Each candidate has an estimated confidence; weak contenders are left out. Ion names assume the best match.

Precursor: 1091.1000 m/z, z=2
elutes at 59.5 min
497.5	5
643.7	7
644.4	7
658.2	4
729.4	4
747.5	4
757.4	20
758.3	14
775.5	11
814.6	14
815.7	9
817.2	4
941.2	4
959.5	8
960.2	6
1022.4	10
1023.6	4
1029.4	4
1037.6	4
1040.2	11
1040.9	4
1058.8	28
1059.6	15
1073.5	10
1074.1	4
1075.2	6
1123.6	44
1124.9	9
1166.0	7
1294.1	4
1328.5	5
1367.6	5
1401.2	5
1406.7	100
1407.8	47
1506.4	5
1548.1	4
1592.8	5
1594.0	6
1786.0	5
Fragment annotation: y8 = 814.6; y11 = 1123.6; y14 = 1406.7; y16 = 1592.8; b8 = 775.5; b10 = 959.5; b11 = 1058.8; b14 = 1367.6; b7-H2O = 658.2; b8-H2O = 757.4; a8 = 747.5; y8 isotope = 815.7; b11 isotope = 1059.6; y14 isotope = 1407.8
First choice: VGDGFLSVPSVPIVPGLAVSDR (confidence 0.90)
Modified residues: none; Chemical formula: C99H161N25O30; Calculated mass: 2180.1841 Da; Precursor error: +0.6 ppm; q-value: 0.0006; Source protein: Sin-like protein conserved region (Tb11.02.0970, Q386G3); Position in protein: 192-213; Neutral mass: 2180.185 Da; Order taken from the database: V1-L6, S7-V8, P9-S10, P12-V14, P15-R22

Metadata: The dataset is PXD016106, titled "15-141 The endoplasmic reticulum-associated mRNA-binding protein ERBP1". Organism of origin: Trypanosoma brucei. Recorded for this sample: material: bloodstream-form cells, affinity-purified protein complexes; extract: tandem affinity purification eluate. Proteins were digested with trypsin. Fragmentation was carried out by CID, with LTQ Orbitrap as the instrument. Fragment masses are of low resolution, good to about 0.5 m/z.